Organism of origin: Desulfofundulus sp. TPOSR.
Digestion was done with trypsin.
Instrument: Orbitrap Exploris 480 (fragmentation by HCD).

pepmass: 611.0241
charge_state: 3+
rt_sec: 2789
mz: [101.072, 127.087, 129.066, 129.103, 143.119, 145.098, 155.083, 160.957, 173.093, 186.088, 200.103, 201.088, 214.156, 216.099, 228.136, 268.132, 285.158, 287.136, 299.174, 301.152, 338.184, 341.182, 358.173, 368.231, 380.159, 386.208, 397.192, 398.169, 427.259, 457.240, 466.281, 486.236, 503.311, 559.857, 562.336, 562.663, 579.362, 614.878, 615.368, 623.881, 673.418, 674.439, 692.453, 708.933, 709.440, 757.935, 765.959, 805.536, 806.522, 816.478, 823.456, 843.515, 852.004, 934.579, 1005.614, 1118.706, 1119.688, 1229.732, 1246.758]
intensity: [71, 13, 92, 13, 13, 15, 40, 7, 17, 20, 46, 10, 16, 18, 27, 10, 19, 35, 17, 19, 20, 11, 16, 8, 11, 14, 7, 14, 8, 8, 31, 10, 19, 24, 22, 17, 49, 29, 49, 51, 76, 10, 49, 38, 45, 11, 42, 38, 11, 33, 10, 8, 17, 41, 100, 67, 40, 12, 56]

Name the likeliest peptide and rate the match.
GAATNAVQIAELLIKYR, probability 99%

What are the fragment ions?
101.072 a2; 129.066 b2; 145.098 AT-CO internal; 155.083 AT-H2O internal; 173.093 AT internal; 186.088 NA internal; 200.103 b3; 201.088 AE internal; 216.099 TN internal; 228.136 VQ internal; 285.158 NAV internal; 287.136 ATN internal; 299.174 AVQ internal; 301.152 b4; 338.184 y2; 358.173 AATN internal; 386.208 TNAV internal; 397.192 b5-H2O; 398.169 b5-NH3; 427.259 IAEL internal; 466.281 y3; 486.236 b6; 503.311 y8²⁺; 559.857 y9²⁺; 562.336 y4-NH3; 579.362 y4; 614.878 y10-H2O²⁺; 615.368 y10-NH3²⁺; 623.881 y10²⁺; 673.418 y11²⁺; 692.453 y5; 708.933 y12²⁺; 709.440 y12²⁺+i; 765.959 y13²⁺; 805.536 y6; 816.478 y14²⁺; 852.004 y15²⁺; 934.579 y7; 1005.614 y8; 1118.706 y9; 1229.732 y10-NH3; 1246.758 y10

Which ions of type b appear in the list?
b2, b3, b4 and b6.

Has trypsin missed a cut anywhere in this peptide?
1, located after K15.

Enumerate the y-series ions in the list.
y2, y3, y4, y5, y6, y7, y8, y9, y10, y11, y12, y13, y14 and y15.

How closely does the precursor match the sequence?
Theory gives m/z 611.0194; the error is then +7.7 ppm.